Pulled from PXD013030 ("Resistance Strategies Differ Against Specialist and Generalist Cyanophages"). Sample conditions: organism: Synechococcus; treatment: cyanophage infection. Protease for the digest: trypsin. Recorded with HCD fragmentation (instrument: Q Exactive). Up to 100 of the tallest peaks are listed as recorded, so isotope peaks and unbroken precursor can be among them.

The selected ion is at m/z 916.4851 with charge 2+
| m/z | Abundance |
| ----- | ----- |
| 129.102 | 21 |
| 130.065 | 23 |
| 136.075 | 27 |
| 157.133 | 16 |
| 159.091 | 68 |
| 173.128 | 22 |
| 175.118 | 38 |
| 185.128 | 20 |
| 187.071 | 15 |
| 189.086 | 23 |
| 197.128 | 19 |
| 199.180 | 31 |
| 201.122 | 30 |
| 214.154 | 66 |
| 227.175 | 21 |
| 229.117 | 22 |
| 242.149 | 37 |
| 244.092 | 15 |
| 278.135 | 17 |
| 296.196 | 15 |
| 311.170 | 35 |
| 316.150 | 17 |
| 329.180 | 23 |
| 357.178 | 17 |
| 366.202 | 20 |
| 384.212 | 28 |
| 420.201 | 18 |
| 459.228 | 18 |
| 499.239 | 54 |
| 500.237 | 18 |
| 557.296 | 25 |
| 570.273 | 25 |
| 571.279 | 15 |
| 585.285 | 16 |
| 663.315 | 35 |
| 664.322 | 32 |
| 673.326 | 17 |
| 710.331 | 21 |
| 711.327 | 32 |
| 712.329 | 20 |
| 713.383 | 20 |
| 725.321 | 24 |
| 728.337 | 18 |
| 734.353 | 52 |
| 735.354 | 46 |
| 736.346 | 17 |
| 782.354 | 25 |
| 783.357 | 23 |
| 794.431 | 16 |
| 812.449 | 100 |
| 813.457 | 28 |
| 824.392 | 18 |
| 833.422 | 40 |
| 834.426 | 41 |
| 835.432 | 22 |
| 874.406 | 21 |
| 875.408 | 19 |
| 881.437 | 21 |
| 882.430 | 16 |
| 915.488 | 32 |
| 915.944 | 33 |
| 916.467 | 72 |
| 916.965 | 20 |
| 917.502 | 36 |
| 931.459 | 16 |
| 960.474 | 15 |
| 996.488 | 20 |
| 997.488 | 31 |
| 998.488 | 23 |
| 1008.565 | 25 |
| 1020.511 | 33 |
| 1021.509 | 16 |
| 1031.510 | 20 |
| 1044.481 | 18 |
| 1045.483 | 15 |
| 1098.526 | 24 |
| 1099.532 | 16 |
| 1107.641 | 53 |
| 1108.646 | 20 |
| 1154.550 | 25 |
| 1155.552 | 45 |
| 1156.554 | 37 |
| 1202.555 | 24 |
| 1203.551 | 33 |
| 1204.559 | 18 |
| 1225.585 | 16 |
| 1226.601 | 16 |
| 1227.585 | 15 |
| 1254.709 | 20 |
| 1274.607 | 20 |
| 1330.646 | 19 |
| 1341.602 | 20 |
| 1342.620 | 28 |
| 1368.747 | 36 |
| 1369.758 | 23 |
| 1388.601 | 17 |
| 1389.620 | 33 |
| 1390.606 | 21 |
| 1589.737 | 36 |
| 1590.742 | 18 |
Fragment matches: [(278.135, "y3 +TSA"), (725.321, "y7"), (824.392, "y8 +V"), (1020.511, "y10 +PV"), (227.175, "b2 +LI"), (585.285, "b5 +DQD"), (713.383, "b6 +K"), (812.449, "b7 +V"), (1008.565, "b9 +PV"), (1107.641, "b10 +V"), (1254.709, "b11 +F"), (1368.747, "b13 +GG"), (794.431, "b7-H2O"), (199.180, "a2"), (296.196, "int VPV"), (357.178, "int IDQ"), (159.091, "imm(W)"), (813.457, "b7 M+1"), (1021.509, "y10 M+1"), (1108.646, "b10 M+1"), (1369.758, "b13 M+1")]
Possible sequences: {"LIDQDKVPVVFGGWTSA": "99%"}
Mods: none; Share of listed intensity explained: 23%; Cleavages seen: 9 of 16; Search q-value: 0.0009; Specificity: one end was not made by the enzyme